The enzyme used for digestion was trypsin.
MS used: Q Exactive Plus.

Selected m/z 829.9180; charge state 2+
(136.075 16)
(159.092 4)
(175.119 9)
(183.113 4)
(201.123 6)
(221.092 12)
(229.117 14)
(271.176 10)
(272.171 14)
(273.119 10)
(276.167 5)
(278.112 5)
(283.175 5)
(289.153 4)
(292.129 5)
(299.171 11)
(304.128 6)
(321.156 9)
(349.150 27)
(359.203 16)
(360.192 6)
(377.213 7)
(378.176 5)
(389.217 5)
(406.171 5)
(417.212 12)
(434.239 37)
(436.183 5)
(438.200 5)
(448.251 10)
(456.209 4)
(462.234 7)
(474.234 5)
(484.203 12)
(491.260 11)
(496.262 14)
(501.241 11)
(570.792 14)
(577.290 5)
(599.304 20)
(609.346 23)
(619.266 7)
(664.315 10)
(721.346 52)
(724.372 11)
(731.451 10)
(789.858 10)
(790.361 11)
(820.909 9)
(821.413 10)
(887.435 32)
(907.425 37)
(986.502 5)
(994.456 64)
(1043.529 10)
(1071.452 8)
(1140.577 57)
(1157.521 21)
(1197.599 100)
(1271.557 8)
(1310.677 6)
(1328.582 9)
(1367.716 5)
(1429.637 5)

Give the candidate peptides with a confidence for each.
YGAGIGPGVYDIHSPR
Confidence: very high

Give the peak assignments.
imm. Y = 136.075 | y1 = 175.119 | b2 = 221.092 | y2 = 272.171 | b3 = 292.129 | int(GAGI) = 299.171 | a4 = 321.156 | b4 = 349.150 | y3 = 359.203 | int(PGVY) = 417.212 | a5 = 434.239 | b5 = 462.234 | y4 = 496.262 | b6-H2O = 501.241 | y10(2+) = 570.792 | y11(2+) = 599.304 | y5 = 609.346 | y6 = 724.372 | prec-H2O(2+) = 820.909 | prec-H2O(2+) 13C = 821.413 | y7 = 887.435 | y8 = 986.502 | y9 = 1043.529 | y10 = 1140.577 | y11 = 1197.599 | y12 = 1310.677 | y13 = 1367.716
Probable co-eluting peptide: LDTGNYSWGSEATTR, 2+, precursor 829.37. Ions: b2 = 229.117 | y2 = 276.167 | y3 = 377.213 | y4 = 448.251 | y5 = 577.290 | y7 = 721.346 | y8 = 907.425 | y9 = 994.456 | y10 = 1157.521 | y11 = 1271.557 | y12 = 1328.582 | y13 = 1429.637